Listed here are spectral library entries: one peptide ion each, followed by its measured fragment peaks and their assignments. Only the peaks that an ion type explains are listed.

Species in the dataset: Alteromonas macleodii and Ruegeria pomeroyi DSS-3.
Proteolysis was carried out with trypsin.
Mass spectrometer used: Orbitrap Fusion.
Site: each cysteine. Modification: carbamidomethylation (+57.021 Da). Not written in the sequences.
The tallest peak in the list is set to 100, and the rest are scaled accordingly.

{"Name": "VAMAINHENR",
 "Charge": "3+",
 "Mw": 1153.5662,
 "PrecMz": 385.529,
 "msms": [[158.092,24,"y1-NH3"],[171.113,42,"b2"],[175.090,67,"int AM-CO"],[175.119,87,"y1"],[203.085,76,"int AM"],[272.135,38,"y2-NH3"],[274.122,31,"int AMA"],[278.136,25,"y4(2+)"],[289.162,47,"y2"],[335.156,26,"y5(2+)"],[391.698,22,"y6(2+)"],[418.204,30,"y3"],[427.218,49,"y7(2+)"],[492.737,25,"y8(2+)"],[555.263,51,"y4"],[652.282,22,"y5-NH3"],[669.305,100,"y5"],[782.390,35,"y6"],[853.428,49,"y7"]]}
Posterior probability: 0.99